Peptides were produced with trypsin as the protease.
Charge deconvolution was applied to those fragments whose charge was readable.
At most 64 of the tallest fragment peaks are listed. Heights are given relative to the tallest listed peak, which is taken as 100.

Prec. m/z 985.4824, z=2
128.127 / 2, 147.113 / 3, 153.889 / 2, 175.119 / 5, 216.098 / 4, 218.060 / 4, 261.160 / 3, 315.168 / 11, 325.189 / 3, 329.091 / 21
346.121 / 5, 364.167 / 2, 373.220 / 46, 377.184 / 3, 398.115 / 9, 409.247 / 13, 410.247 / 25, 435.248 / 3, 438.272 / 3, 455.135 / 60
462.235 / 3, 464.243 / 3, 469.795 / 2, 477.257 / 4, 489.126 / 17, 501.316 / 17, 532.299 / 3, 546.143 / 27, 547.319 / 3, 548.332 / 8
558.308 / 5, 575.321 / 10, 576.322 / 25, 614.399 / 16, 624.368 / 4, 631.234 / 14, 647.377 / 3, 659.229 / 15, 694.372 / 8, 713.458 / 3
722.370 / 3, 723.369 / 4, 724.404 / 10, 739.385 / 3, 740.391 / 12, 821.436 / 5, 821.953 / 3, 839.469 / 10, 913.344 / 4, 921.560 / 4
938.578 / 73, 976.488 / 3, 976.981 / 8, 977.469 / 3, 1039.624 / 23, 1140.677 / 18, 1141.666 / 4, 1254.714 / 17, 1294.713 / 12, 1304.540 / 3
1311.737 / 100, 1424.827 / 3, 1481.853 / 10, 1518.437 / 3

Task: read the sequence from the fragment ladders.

The uncharged mass of the precursor at m/z 985.4824 (2+) is 1968.950 Da.

y series from the C-terminal end, starting value H2O + H+ (19.018):
y1 175.119: +156.101 = R
y3 373.220: +198.101 = tentatively P + T, order unknown
y4 501.316: +128.096 = K
y5 614.399: +113.083 = L/I
y6 713.458: +99.059 = V
y8 938.578: +225.120 = tentatively P + Q, order unknown
y9 1039.624: +101.046 = T
y10 1140.677: +101.053 = T
y11 1254.714: +114.037 = N
y12 1311.737: +57.023 = G
y13 1424.827: +113.090 = L/I
y14 1481.853: +57.026 = G
MH+ minus the last y ion: 488.10 = unidentified residues

b series (read from the N-terminus; start 1.007, a proton):
b2 218.060: +217.053 = tentatively C(+57.02) + G, order unknown
b3 329.091: +111.031 = Q(-17.03)
b4 489.126: +160.035 = C(+57.02)
b5 546.143: +57.017 = G
b6 659.229: +113.086 = L/I

That gives {217.053}Q[-17.0265]C[+57.0215]GLGNTT{225.120}VLK{198.101}R; these steps do not settle the rest. Any L could be I.

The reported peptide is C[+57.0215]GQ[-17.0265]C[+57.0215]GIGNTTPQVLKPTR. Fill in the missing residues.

217.053: C[+57.0215]G, 217.052 by calculation
225.120: PQ, 225.111 by calculation
198.101: PT, 198.100 by calculation
Total: 1968.951 Da calculated, 1968.950 Da from the precursor.

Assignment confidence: 90%
Assigned peaks:
ion	m/z
y1+	175.119
int NT	216.098
b2+	218.060
int PQV	325.189
b3+	329.091
y3+	373.220
int PQVL	438.272
b4+	489.126
y4+	501.316
b5+	546.143
y5+	614.399
a6+	631.234
y12-H2O++	647.377
b6+	659.229
y6+	713.458
y15++	821.436
y8-NH3+	921.560
y8+	938.578
parent-H2O++	976.488
parent-NH3++	976.981
y9+	1039.624
y10+	1140.677
y11+	1254.714
y12-NH3+	1294.713
y12+	1311.737
y13+	1424.827
y14+	1481.853